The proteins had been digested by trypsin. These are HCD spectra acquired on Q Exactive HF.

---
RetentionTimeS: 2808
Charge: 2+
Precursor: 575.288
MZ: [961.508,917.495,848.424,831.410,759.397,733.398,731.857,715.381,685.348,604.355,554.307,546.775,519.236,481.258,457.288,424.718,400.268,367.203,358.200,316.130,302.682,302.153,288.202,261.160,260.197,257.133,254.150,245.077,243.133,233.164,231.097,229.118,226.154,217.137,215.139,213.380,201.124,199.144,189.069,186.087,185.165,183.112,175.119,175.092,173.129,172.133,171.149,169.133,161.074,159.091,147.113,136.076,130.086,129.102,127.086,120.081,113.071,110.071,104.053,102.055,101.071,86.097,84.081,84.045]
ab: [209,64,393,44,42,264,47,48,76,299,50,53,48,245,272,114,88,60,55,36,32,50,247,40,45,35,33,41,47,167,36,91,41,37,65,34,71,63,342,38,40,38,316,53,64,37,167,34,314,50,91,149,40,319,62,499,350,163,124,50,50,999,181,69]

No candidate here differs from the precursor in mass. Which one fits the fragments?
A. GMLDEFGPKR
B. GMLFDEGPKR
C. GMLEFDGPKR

Option A: GMLDEFGPKR. For the b and y ions, the match counts are 14 for A, 10 for B and 10 for C.

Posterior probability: 0.99
Peak identities: 84.045 Imm-E-H2O | 84.081 Imm-K-NH3 | 86.097 Imm-L/I | 102.055 Imm-E | 104.053 Imm-M | 120.081 Imm-F | 161.074 a2 | 175.119 y1 | 189.069 b2 | 201.124 internal LD-CO | 226.154 internal PK | 229.118 internal LD | 245.077 internal DE | 302.153 b3 | 302.682 y5++ | 358.200 y6-H2O++ | 367.203 y6++ | 400.268 y3 | 424.718 y7++ | 457.288 y4 | 481.258 y8++ | 546.775 y9++ | 604.355 y5 | 715.381 y6-H2O | 733.398 y6 | 848.424 y7 | 961.508 y8